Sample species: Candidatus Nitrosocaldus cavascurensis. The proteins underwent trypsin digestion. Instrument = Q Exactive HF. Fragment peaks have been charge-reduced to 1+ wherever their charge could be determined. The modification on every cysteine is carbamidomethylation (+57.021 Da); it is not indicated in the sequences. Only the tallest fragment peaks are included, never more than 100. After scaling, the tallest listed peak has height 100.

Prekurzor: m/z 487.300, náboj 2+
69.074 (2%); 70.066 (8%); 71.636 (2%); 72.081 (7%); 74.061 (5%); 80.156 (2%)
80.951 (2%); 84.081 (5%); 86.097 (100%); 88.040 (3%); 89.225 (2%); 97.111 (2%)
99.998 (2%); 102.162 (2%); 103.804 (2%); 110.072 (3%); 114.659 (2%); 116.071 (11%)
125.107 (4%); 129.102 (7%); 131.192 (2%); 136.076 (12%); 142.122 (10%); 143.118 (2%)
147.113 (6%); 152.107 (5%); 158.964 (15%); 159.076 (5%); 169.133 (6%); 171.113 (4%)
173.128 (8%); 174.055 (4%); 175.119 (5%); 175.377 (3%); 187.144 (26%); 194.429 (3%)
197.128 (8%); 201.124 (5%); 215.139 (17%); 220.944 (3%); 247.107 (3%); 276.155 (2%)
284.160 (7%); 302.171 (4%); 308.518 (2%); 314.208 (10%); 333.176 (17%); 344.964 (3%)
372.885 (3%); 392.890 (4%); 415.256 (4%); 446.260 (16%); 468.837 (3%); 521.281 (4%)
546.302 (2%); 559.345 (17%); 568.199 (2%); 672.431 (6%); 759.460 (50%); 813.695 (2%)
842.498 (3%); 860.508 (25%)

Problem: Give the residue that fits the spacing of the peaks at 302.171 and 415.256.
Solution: Observed 113.085, residue mass 113.084, matched to leucine or isoleucine (L/I).

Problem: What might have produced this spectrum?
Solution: LTSLLIGEK
Reliability: 99%

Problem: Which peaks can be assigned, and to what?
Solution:
immonium T: 74.061
immonium K-17: 84.081
immonium L/I: 86.097
y1-18: 129.102
internal IG-28: 143.118
y1: 147.113
internal IG: 171.113
internal SL-28: 173.128
a2: 187.144
b2-18: 197.128
internal SL: 201.124
b2: 215.139
y2: 276.155
b3-18: 284.160
b3: 302.171
internal SLL: 314.208
y3: 333.176
b4: 415.256
y4: 446.260
y5: 559.345
y6: 672.431
y7: 759.460
y8-18: 842.498
y8: 860.508

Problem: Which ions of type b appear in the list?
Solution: b2, b3 and b4.